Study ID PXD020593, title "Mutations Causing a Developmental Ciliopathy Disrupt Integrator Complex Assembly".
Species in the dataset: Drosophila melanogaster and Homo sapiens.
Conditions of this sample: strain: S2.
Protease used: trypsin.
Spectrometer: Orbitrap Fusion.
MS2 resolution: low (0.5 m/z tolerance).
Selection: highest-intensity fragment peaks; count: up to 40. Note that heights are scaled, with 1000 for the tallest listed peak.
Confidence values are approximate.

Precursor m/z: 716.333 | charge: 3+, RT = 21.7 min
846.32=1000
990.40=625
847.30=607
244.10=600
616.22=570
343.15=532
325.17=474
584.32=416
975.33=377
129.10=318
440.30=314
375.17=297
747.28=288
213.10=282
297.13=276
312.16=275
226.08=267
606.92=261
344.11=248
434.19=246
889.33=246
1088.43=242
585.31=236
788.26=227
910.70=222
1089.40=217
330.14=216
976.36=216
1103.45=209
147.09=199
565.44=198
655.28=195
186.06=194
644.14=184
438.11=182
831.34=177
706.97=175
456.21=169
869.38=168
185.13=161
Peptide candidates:
1. DKHMVM[Oxidation]VDEADLSDVAPMK	about even, 50%
2. DKHM[Oxidation]VMVDEADLSDVAPMK	about even, 40%
Same sequence; the site is what is uncertain.
Protein match: Integrator complex subunit 6 (IntS6, Q9W485)
Residues: 640-658
Taxon: Drosophila melanogaster
Observed mass: 2145.977 Da
Peak annotations, assuming the first:
m/z 129.10: y1-H2O
m/z 147.09: y1
m/z 226.08: b2-H2O
m/z 244.10: b2
m/z 375.17: y3
m/z 644.14: b11 2+
m/z 747.28: y7
m/z 975.33: y9
m/z 976.36: y9 isotope